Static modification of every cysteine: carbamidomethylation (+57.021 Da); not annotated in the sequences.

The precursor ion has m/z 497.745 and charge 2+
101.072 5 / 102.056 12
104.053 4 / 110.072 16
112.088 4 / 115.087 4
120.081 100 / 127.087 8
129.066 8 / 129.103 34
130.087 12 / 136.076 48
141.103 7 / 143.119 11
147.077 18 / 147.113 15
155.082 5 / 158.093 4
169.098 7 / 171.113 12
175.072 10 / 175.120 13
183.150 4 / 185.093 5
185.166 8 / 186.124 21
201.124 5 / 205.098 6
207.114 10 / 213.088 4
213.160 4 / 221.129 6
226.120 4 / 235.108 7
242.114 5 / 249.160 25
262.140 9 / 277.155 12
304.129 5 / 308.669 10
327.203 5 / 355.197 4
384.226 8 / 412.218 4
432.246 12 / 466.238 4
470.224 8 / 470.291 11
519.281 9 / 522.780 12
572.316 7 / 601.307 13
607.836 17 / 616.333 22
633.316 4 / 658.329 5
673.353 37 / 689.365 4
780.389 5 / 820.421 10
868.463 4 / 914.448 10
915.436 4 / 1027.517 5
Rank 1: SSFGPSGLDK 99%
Modifications: none; Formula: C43H67N11O16; Matched intensity: 44%; Taxon: Neurospora crassa; Precursor neutral mass: 993.475 Da; Order taken from the database: G7-L8
Interpreted peaks:
m/z 120.081: immonium F
m/z 129.103: y1-H2O
m/z 130.087: y1-NH3
m/z 147.077: a2
m/z 147.113: y1
m/z 175.072: b2
m/z 242.114: internal GPS
m/z 262.140: y2
m/z 304.129: b3-H2O
m/z 308.669: y6++
m/z 355.197: internal PSGL
m/z 432.246: y4
m/z 470.224: internal PSGLD
m/z 519.281: y5
m/z 616.333: y6
m/z 673.353: y7
m/z 820.421: y8

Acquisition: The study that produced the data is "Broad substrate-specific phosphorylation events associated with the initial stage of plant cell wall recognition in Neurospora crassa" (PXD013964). The sample under study is from Neurospora crassa. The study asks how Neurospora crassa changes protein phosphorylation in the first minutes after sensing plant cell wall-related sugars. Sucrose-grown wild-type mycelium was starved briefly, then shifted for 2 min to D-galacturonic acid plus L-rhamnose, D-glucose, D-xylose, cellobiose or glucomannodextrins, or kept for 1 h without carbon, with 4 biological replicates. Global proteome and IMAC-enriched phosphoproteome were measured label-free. The sample: strain: FGSC 2489; genotype: wild type; medium: Vogel's salts, pre-grown on 2% sucrose; treatment: D-xylose; dose: 2 mM; time: 2 minute. Digested with trypsin. Run on Q Exactive.